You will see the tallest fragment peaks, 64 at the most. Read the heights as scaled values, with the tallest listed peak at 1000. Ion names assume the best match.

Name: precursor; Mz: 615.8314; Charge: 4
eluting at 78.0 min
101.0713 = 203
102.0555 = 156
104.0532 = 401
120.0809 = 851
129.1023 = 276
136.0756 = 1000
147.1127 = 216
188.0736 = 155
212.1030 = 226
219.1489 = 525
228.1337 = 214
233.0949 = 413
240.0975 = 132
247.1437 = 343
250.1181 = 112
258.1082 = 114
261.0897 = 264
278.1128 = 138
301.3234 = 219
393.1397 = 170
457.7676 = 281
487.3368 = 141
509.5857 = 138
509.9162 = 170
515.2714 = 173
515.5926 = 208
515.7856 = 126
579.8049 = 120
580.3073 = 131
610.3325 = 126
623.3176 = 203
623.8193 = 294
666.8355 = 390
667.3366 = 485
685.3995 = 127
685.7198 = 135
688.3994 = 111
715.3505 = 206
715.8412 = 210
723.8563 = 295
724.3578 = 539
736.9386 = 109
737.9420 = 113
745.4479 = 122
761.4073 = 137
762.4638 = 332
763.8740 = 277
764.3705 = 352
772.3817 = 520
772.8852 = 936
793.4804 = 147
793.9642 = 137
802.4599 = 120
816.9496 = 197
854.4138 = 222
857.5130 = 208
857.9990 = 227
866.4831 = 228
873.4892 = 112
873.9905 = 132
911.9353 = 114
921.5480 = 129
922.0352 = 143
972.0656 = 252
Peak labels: 101.0713 -> imm Q, 102.0555 -> imm E, 104.0532 -> imm M, 120.0809 -> imm F, 129.1023 -> y(1)-H2O, 147.1127 -> y(1), 233.0949 -> a(2), 261.0897 -> b(2), 487.3368 -> y(4), 736.9386 -> y(12)++, 762.4638 -> y(6), 793.4804 -> y(13)++, 857.5130 -> y(14)++, 921.5480 -> y(15)++, 972.0656 -> y(16)++
Best candidate: MEEQTQQIRLQAEIFQARLK [fairly confident]
Chemical formula: C106H178N32O33S
Backbone bonds with an ion: 9 of 19
Taxon: Mus musculus

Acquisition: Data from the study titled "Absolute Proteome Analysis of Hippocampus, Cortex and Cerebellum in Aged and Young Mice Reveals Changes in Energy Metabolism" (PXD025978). The sample originates from Mus musculus. Experimental condition: strain: C57BL/10J; extract: SDS lysate, MED FASP LysC and trypsin digest. Digestion was done with trypsin. Acquisition: HCD on Q Exactive HF.